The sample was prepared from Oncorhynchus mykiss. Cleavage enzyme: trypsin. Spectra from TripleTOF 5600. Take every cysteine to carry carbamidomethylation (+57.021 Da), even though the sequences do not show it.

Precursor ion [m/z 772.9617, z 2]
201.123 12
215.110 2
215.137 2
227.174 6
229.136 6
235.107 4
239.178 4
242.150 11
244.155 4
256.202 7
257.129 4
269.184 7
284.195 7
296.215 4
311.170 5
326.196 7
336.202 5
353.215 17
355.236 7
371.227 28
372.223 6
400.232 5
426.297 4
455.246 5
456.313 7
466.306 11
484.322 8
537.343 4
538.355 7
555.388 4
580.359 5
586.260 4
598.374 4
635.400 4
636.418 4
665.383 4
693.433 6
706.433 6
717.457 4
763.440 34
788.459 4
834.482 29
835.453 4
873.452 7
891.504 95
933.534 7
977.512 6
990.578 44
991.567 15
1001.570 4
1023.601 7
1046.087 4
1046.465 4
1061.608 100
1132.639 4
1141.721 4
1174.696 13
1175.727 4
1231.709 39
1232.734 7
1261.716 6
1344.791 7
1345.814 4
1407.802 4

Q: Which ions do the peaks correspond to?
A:
635.400	y5
706.433	y6 +A
763.440	y7 +G
834.482	y8 +A
891.504	y9 +G
990.578	y10 +V
1061.608	y11 +A
1174.696	y12 +I
1231.709	y13 +G
1344.791	y14 +I
201.123	b2 +SI
371.227	b4 +IG
484.322	b5 +I
353.215	b4-H2O
466.306	b5-H2O
537.343	b6-H2O
636.418	b7-H2O
693.433	b8-H2O
227.174	int(II)
235.107	int(AY)
242.150	int(GIA)
284.195	int(IIG)
355.236	int(IGIA)

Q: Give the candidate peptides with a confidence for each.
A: SIIGIAVGAGAYILAR
Assignment confidence: confident

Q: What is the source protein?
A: Protein NDRG1 (GSONMT00039939001, A0A060XS44), residues 176 to 191 (not unique: other genes encoding it, 1).

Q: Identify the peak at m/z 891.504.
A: The signal at m/z 891.504 corresponds to y9, namely the last 9 residues (GAGAYILAR), charge 1+.

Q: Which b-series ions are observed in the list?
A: b2, b4 and b5.

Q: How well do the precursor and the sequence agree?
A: Referenced to the computed m/z of 772.9616, the error is +0.2 ppm.